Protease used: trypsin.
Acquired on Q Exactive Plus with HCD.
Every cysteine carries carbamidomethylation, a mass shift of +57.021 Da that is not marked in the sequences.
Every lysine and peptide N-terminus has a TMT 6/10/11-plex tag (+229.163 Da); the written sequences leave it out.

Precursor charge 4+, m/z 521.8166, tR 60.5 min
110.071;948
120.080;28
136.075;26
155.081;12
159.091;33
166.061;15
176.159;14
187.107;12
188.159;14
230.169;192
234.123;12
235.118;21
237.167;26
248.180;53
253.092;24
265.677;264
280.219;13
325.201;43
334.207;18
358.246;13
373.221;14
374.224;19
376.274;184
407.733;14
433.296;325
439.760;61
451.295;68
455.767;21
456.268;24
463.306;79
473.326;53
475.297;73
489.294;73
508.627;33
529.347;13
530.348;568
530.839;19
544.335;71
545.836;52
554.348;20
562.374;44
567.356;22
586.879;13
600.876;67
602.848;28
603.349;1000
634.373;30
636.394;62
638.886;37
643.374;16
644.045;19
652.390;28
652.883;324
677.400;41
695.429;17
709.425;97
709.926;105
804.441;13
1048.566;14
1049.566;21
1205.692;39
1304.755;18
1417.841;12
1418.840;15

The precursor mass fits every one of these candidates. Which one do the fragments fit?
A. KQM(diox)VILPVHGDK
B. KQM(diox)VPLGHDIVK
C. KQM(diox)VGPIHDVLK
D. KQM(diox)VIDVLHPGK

Choice D, KQM(diox)VIDVLHPGK. The b and y ions that match come to 6 for A, 5 for B, 5 for C and 15 for D.

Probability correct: 90%
Annotation: 603.349 (b6(2+)), 110.071 (imm H), 530.348 (y3), 433.296 (y2), 652.883 (b7(2+)), 265.677 (y3(2+)), 230.169 (cleaved tag), 376.274 (y1), 709.926 (b8(2+)+i), 709.425 (b8(2+)), 489.294 (b4(2+)), 439.760 (b3(2+)), 545.836 (b5(2+)), 1205.692 (b6), 235.118 (internal HP), 334.207 (y4(2+)), 1304.755 (b7), 1418.840 (b8+i), 358.246 (b2(2+)), 1417.841 (b8), 155.081 (internal PG)